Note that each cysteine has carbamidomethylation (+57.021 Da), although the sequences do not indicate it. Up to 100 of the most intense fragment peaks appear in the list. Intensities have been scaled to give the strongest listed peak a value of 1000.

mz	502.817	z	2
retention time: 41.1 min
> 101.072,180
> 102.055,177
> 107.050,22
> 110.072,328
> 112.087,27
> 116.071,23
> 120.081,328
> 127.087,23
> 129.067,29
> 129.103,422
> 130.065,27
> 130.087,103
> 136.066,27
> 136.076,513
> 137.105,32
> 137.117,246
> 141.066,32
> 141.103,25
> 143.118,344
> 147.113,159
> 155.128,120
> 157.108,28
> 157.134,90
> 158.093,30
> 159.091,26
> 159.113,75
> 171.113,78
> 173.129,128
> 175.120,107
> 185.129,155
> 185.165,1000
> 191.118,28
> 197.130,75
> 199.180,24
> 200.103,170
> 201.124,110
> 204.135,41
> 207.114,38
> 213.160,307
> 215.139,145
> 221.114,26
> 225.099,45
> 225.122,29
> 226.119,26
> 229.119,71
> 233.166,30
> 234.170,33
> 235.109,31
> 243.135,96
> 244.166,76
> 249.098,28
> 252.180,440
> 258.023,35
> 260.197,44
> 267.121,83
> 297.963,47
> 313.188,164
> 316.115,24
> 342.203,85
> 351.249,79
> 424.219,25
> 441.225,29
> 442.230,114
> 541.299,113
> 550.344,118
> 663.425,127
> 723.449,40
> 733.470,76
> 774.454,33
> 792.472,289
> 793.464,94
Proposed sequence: LVEIAQVPK[Label:13C(6)15N(2)] (prob. 99%)
Calculated mass: 1003.6157 Da | Backbone bonds with an ion: 6 of 8 | Protein: UTP--glucose-1-phosphate uridylyltransferase (UGP2, Q16851)
Peaks accounted for: 101.072 = imm(Q), 102.055 = imm(E), 137.117 = y1-H2O, 155.128 = y1, 185.165 = a2, 213.160 = b2, 234.170 = y2-H2O, 252.180 = y2, 313.188 = int. IAQ, 342.203 = b3, 351.249 = y3, 442.230 = int. EIAQ, 550.344 = y5, 663.425 = y6, 774.454 = y7-H2O, 792.472 = y7

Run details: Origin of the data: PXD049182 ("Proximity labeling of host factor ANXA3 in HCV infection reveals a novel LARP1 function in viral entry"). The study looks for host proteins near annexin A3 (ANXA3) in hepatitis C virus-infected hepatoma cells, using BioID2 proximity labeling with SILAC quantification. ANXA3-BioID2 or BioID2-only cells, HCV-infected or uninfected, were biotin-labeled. Experimental condition: organism: Homo sapiens; hepatitis C virus; strain: Huh7.5; material: cell lysate streptavidin pull-down; extract: biotinylated proteins, streptavidin enrichment, in-gel trypsin digest. The proteins were cleaved with trypsin. These are HCD spectra acquired on Q Exactive.